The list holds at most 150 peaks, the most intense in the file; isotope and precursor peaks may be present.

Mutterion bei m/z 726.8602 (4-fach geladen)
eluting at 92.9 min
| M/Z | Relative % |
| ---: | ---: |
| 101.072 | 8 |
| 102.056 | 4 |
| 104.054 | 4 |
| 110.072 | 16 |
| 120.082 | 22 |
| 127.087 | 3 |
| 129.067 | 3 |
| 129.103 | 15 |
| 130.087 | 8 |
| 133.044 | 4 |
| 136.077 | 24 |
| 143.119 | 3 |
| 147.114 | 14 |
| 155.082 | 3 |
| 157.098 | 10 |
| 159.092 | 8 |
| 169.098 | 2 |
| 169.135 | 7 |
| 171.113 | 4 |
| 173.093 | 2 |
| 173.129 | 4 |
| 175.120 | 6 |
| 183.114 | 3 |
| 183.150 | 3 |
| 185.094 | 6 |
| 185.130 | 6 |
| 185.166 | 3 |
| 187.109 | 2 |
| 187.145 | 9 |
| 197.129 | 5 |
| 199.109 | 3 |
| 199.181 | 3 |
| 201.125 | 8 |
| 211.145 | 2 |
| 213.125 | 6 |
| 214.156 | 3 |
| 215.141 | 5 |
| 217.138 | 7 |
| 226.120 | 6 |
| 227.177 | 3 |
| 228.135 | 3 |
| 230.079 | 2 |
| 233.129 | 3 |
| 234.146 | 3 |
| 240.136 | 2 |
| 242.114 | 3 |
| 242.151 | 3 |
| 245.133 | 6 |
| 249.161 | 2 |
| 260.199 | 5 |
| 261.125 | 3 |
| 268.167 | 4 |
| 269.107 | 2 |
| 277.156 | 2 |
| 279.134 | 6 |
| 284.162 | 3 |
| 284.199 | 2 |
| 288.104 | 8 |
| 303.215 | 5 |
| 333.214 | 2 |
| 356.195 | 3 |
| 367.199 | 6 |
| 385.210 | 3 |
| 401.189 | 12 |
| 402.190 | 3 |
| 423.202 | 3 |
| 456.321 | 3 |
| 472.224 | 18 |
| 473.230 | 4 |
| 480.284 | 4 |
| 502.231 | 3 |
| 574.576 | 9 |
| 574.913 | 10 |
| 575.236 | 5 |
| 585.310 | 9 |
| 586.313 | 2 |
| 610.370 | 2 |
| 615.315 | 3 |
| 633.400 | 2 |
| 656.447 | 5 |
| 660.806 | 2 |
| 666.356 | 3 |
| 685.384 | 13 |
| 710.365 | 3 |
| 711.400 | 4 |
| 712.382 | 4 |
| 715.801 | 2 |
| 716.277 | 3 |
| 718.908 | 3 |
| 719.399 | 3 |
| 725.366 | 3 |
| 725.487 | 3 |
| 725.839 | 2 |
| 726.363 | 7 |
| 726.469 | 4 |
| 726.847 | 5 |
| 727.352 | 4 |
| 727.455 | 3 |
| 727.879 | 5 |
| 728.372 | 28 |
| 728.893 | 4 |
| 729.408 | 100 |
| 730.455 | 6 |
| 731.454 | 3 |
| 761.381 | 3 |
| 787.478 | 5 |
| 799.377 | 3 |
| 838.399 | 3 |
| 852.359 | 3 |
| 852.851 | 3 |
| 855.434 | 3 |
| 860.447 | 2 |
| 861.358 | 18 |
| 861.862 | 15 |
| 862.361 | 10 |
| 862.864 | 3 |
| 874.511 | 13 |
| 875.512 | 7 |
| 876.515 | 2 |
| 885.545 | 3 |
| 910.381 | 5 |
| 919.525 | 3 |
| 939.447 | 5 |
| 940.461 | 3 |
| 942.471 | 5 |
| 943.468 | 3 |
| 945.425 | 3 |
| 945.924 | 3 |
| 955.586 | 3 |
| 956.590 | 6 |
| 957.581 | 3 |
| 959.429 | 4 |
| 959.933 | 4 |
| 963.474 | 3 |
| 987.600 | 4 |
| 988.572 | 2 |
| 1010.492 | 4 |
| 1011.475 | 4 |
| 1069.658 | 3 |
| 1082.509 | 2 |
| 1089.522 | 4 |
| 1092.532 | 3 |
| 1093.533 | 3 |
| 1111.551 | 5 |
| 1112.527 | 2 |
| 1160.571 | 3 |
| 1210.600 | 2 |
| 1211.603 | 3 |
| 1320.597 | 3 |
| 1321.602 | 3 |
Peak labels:
ion	m/z
y1	147.114
y2	260.199
y3(2+)	187.145
y5	633.400
y6	730.455
y7	787.478
y8	874.511
y9	987.600
b16(2+)	861.358
b16(3+)	574.576
b18(2+)	959.429
y1-H2O	129.103
y1-NH3	130.087
b16-H2O(2+)	852.359
internal-GDG	230.079
internal-SGP	242.114
internal-HLGD	423.202
Imm-Q	101.072
Imm-H	110.072
Imm-F	120.082
Imm-Y	136.077
b16(3+)+i	574.913
y6+i	731.454
b16(2+)+i	861.862
b16(2+)+2i	862.361
b16(2+)+3i	862.864
y8+i	875.512
y8+2i	876.515
b18(2+)+i	959.933
Shortlist:
* GSFHDGDGFNQHHLGDPVISGPPYIIK [0.90]
Molecular formula: C132H190N36O39 | Calculated monoisotopic mass: 2903.3991 Da | Matched intensity: 29% | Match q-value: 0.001 | Organism: Candida albicans | Observed mass: 2903.412 Da | Stretches of unproven order: G1-D16, P17-V18, P23-Y24

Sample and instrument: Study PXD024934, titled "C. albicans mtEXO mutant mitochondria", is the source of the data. Material from Candida albicans was analysed. Sample details: material: isolated mitochondria; extract: FASP trypsin digest. Cleavage enzyme: trypsin. Fragmentation: HCD; instrument: LTQ Orbitrap Elite.